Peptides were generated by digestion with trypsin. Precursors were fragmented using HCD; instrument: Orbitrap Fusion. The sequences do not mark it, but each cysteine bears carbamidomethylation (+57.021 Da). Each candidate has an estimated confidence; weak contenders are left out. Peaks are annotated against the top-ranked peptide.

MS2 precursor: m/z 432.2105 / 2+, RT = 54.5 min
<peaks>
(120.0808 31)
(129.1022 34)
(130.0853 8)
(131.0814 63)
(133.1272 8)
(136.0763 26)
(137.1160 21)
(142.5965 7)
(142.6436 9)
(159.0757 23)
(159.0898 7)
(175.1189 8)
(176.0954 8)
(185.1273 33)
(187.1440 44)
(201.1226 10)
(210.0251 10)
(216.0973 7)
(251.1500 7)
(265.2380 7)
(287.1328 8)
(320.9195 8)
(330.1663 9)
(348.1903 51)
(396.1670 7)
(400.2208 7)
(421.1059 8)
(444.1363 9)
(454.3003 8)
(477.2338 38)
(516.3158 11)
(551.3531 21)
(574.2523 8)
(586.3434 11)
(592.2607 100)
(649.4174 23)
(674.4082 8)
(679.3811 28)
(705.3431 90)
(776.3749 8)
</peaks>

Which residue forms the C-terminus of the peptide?
The residue is arginine (R).

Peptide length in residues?
A total of 7 residues.

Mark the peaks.
185.1273  y1+
348.1903  y2+
477.2338  y3+
592.2607  y4+
705.3431  y5+
776.3749  y6+
159.0757  b2+
574.2523  y4-H2O+
131.0814  a2+
136.0763  imm. Y

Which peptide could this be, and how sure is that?
SALDEYR[+10.0083]
ID confidence: 0.99
Other possibilities: none found

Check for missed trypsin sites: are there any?
No missed sites.